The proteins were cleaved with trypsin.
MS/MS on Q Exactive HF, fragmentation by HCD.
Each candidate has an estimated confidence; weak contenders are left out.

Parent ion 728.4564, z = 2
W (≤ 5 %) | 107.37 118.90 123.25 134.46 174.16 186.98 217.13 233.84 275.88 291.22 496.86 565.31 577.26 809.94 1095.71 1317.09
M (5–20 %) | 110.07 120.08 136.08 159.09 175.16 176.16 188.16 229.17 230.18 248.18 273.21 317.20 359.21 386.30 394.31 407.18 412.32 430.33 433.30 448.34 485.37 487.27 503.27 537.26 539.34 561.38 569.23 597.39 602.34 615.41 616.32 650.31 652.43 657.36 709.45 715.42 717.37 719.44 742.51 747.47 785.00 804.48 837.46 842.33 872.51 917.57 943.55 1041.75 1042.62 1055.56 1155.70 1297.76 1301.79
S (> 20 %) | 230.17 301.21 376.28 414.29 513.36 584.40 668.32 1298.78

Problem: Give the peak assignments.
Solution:
230.17 → cleaved tag
376.28 → y1
513.36 → b3
584.40 → b4
943.55 → y6
709.45 → y4
539.34 → y2
872.51 → y5
804.48 → b6
136.08 → Imm-Y
917.57 → b7
652.43 → y3
485.37 → a3
747.47 → b5

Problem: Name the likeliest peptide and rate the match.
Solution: (tmt)-VALAYGIYK(tmt), fairly high, 85% or (tmt)-AVLAYGIYK(tmt), very low, 10%

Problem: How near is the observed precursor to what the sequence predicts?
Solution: The calculated m/z is 728.4524, so the error is +5.5 ppm.

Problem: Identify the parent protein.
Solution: Heat shock 70 kDa protein 4L (HSPA4L, O95757), residues 177 to 185; number of other genes with the same peptide: 1.